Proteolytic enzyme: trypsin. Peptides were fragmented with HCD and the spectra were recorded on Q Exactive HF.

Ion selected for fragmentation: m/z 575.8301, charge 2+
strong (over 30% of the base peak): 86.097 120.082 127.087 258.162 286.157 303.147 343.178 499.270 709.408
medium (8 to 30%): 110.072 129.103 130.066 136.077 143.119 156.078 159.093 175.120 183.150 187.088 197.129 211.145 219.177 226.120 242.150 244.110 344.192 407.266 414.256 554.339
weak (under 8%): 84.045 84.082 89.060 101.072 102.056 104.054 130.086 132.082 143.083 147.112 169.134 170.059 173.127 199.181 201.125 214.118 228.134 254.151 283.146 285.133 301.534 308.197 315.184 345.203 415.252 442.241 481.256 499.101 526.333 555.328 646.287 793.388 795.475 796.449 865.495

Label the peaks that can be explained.
156.078 (y1) | 303.147 (y2) | 499.270 (y4) | 709.408 (y6) | 865.495 (y8) | 286.157 (b2) | 343.178 (b3) | 442.241 (b4) | 481.256 (y4-H2O) | 258.162 (a2) | 315.184 (a3) | 169.134 (int. VP-CO) | 183.150 (int. PI-CO) | 197.129 (int. VP) | 211.145 (int. PI) | 244.110 (int. WG) | 254.151 (int. GVP) | 308.197 (int. PIP) | 407.266 (int. VPIP) | 554.339 (int. PIPVF) | 86.097 (immonium L/I) | 110.072 (immonium H) | 120.082 (immonium F) | 159.093 (immonium W)

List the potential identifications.
VWGVPIPVFH
Est. probability: 99%
Competing matches: none

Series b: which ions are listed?
b2, b3 and b4.